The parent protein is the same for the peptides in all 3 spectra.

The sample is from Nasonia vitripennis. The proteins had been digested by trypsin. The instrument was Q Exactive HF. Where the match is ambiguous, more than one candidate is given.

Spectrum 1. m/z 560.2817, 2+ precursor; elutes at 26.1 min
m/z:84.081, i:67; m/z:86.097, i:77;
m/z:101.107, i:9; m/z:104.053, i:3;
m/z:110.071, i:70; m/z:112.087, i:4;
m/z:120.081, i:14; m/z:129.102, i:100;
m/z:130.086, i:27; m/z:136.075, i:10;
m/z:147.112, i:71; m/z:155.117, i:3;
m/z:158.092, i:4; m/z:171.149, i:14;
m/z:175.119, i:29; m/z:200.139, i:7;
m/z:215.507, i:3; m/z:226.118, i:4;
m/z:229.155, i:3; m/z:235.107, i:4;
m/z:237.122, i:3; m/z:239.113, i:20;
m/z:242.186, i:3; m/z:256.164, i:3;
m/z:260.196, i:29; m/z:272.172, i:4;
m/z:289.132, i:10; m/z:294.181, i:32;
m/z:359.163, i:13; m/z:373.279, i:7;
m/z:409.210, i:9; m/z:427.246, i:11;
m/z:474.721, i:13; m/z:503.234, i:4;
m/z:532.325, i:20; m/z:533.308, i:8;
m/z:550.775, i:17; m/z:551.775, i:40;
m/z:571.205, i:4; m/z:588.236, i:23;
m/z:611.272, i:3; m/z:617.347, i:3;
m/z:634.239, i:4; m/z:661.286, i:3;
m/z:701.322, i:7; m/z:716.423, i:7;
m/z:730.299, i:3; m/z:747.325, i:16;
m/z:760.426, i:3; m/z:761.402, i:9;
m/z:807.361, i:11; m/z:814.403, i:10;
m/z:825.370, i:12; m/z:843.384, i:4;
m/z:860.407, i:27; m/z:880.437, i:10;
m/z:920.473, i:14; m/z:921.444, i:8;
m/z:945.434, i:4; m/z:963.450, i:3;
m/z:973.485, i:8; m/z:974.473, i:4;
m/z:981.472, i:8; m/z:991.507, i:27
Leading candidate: RSDNDLIMR (secure, 99%)
Marked peaks: 86.10 = immonium L/I; 104.05 = immonium M; 112.09 = immonium R-17; 158.09 = y1-17; 175.12 = y1; 289.13 = y2-17; 359.16 = b3; 532.33 = y4; 551.78 = p-17(2+); 571.21 = b5-17; 588.24 = b5; 701.32 = b6; 761.40 = y6; 814.40 = b7; 945.43 = b8; 963.45 = y8
Probable co-eluting peptide: KAC(cam)NC(cam)LLLK (2+, m/z 560.30): 147.11 = y1; 200.14 = b2; 260.20 = y2; 373.28 = y3; 634.24 = b5; 747.33 = b6; 860.41 = b7; 920.47 = y7; 991.51 = y8

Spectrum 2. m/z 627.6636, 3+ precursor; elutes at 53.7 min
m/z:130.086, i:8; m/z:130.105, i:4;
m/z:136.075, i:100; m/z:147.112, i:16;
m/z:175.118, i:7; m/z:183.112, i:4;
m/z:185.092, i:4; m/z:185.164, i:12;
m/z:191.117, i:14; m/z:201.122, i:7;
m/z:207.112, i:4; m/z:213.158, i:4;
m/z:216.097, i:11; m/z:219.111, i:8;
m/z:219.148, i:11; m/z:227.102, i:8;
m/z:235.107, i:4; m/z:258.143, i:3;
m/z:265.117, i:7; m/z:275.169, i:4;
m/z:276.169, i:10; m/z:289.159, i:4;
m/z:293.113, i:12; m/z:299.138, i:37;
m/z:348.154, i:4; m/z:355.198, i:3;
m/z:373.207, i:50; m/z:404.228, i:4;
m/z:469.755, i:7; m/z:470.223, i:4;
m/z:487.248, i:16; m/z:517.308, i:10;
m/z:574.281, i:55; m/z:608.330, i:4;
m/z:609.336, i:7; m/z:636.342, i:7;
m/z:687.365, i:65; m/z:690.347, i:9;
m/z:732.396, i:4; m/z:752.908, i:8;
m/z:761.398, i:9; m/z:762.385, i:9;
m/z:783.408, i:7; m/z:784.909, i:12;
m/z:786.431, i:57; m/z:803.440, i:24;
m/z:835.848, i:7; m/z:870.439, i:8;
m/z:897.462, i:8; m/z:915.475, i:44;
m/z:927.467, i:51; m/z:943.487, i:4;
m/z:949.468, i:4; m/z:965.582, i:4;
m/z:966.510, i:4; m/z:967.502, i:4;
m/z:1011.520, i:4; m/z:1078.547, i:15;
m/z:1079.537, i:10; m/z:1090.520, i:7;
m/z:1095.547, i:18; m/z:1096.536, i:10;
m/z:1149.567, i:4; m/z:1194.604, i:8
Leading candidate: FKQISQAYEVLSNPEK (secure, 99%)
Marked peaks: 130.09 = y1-17; 136.08 = immonium Y; 147.11 = y1; 183.11 = internal IS-18; 185.16 = internal VL-28; 201.12 = internal IS; 207.11 = internal AY-28; 213.16 = internal VL; 216.10 = internal SQ; 227.10 = internal PE; 235.11 = internal AY; 258.14 = y2-18; 265.12 = internal YE-28; 276.17 = b2; 293.11 = internal YE; 355.20 = y3-18; 373.21 = y3; 404.23 = b3; 470.22 = y4-17; 487.25 = y4; 517.31 = b4; 574.28 = y5; 687.37 = y6; 732.40 = b6; 786.43 = y7; 803.44 = b7; 897.46 = y8-18; 915.48 = y8; 949.47 = b8-17; 966.51 = b8; 1078.55 = y9; 1095.55 = b9; 1149.57 = y10; 1194.60 = b10

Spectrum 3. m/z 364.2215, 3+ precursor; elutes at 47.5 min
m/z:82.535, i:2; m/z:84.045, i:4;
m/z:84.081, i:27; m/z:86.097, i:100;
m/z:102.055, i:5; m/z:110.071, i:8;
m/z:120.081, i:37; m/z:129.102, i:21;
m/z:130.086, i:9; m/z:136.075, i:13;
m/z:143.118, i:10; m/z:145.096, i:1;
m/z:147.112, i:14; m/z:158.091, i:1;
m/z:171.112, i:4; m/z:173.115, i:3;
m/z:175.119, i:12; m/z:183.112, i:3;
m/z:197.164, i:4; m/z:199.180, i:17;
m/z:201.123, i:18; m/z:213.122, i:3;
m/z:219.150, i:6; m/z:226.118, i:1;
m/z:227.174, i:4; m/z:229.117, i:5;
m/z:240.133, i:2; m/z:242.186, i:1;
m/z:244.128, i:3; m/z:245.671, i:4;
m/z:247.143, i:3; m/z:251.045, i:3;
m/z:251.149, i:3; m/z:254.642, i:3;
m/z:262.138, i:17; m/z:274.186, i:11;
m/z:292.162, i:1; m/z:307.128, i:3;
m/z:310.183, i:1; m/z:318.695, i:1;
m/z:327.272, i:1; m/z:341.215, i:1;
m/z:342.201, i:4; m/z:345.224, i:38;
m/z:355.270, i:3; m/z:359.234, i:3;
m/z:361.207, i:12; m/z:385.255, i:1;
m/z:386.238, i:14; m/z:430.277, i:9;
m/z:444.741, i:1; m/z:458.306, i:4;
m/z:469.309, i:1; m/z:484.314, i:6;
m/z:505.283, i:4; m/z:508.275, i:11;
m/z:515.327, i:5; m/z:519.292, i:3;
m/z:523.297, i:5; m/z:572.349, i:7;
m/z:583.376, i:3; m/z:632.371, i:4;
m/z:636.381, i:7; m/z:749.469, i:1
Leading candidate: KILEVFVDK (secure, 99%)
Marked peaks: 84.05 = immonium E-18; 84.08 = immonium K-17; 86.10 = immonium L/I; 102.06 = immonium E; 120.08 = immonium F; 129.10 = y1-18; 130.09 = y1-17; 147.11 = y1; 199.18 = internal IL-28; 201.12 = internal EV-28; 219.15 = internal VF-28; 227.17 = internal IL; 229.12 = internal EV; 242.19 = b2; 244.13 = y2-18; 247.14 = internal VF; 254.64 = y4(2+); 262.14 = y2; 327.27 = a3; 342.20 = internal LEV; 355.27 = b3; 361.21 = y3; 484.31 = b4; 508.28 = y4; 583.38 = b5
Probable co-eluting peptide: YKLIGGLAVR (3+, m/z 363.90): 175.12 = y1; 274.19 = y2; 345.22 = y3; 458.31 = y4; 515.33 = y5; 572.35 = y6; 632.37 = b6

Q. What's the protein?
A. Uncharacterized protein (A0A7M7T8T3).

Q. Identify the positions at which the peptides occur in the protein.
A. FKQISQAYEVLSNPEK (45-60), KILEVFVDK (208-216), RSDNDLIMR (255-263).

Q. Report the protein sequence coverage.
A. That is 34 of 396 residues, so 9%.